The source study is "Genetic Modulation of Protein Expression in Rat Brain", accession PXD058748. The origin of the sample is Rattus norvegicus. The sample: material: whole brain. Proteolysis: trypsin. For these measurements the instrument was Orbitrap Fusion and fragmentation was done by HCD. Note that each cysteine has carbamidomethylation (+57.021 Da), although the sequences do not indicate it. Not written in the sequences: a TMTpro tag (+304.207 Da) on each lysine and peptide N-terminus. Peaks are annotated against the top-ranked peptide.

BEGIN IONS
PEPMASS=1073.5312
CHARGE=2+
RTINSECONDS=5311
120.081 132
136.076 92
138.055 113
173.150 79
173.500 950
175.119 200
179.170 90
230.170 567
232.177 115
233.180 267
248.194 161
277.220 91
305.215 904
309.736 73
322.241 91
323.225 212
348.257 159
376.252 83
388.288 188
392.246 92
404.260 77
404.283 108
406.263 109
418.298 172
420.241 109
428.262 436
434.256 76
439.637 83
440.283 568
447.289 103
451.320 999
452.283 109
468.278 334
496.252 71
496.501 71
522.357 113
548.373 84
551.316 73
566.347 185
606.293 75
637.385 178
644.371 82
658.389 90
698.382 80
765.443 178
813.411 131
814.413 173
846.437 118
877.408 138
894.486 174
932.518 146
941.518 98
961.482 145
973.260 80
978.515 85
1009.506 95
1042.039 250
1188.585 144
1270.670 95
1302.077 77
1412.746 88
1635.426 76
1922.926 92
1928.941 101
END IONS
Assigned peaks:
451.32 y1
305.22 intact tag
440.28 a1
468.28 b1
566.35 y2
637.39 y3
765.44 y4
894.49 y5
1188.59 b7-CH4SO
877.41 b4
120.08 immonium F
813.41 b4-CH4SO
1009.51 y6
136.08 immonium Y
698.38 b3-CH4SO
551.32 b2-CH4SO
496.25 y6-H2O++
Proposed peptide: YM(+15.99)FDFLDEQADK
Certainty: almost certain
Competing matches: none in contention
Mods: oxidation on M2
Mass error: -5.0 ppm
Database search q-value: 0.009
Order taken from the database: M2-D4, F5-L6